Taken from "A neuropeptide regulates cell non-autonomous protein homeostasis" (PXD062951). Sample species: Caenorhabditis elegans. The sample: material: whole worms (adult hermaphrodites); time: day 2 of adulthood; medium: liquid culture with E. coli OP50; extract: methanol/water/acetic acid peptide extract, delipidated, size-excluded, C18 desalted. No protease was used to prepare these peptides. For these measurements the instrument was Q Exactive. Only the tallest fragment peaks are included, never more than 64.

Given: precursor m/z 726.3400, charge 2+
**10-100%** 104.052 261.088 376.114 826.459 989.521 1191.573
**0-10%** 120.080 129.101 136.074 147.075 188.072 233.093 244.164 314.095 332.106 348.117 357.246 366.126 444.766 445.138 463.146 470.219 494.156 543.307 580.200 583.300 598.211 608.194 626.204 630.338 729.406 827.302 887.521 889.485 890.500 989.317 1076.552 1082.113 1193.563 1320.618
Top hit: MEDSYPVSGELPK - 99%
PTMs: none
Calculated monoisotopic mass: 1450.6650 Da
Share of listed intensity explained: 89%
Bonds covered: 10 of 12
From protein: Neuropeptide-Like Protein (nlp-50, Q20295)
Position in protein: 23-35
Precursor neutral mass: 1450.665 Da
Matched peaks:
104.052  imm(M)
129.101  y(1)-H2O
136.074  imm(Y)
233.093  a(2)
244.164  y(2)
261.088  b(2)
314.095  int(EDS-H2O)
332.106  int(EDS)
348.117  a(3)
357.246  y(3)
366.126  int(DSY)
376.114  b(3)
445.138  b(4)-H2O
463.146  b(4)
470.219  int(PVSGE)
543.307  y(5)
583.300  int(PVSGEL)
598.211  a(5)
608.194  b(5)-H2O
626.204  b(5)
630.338  y(6)
729.406  y(7)
826.459  y(8)
989.521  y(9)
1076.552  y(10)
1191.573  y(11)
1320.618  y(12)